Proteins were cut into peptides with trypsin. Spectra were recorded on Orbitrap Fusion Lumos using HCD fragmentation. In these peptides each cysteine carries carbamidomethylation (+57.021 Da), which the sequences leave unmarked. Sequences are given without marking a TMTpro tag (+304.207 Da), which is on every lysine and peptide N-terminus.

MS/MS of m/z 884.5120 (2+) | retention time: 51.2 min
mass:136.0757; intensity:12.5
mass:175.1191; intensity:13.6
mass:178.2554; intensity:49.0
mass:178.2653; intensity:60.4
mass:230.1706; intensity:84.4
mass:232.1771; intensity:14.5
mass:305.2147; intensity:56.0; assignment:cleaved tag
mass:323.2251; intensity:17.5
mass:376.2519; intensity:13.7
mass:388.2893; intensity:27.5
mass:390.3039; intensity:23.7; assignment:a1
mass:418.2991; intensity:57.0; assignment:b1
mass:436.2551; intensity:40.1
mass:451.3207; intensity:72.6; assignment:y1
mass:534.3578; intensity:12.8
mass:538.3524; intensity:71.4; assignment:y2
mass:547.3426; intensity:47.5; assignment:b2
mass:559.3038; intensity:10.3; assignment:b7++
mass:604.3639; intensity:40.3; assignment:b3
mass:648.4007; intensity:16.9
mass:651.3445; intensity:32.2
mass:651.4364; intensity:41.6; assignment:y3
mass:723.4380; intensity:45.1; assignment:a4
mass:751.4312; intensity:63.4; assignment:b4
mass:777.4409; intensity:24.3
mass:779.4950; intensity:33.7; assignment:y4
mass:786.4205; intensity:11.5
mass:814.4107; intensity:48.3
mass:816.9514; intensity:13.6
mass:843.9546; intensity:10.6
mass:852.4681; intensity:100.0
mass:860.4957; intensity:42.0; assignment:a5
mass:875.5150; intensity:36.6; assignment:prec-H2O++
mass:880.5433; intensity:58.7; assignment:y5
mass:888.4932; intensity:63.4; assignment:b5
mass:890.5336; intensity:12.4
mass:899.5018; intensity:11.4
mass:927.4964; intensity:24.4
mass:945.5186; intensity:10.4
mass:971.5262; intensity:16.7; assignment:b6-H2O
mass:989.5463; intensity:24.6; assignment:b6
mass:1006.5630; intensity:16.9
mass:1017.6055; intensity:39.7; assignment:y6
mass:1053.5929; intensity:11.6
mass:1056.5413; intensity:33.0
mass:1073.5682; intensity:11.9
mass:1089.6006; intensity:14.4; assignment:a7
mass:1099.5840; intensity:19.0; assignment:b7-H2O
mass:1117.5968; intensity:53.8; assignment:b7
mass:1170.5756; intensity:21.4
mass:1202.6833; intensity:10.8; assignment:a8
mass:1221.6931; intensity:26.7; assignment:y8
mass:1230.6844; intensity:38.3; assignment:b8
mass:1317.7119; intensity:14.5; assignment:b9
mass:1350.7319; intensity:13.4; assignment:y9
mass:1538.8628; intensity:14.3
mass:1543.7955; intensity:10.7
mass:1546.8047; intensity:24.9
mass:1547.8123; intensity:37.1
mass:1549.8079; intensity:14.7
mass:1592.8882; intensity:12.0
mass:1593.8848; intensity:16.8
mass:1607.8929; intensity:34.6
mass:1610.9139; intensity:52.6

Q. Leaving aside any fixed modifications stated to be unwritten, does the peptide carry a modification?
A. None to report.

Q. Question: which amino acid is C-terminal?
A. Lysine, K.

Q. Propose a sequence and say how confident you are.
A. {"LEGFHTQISK": 0.90}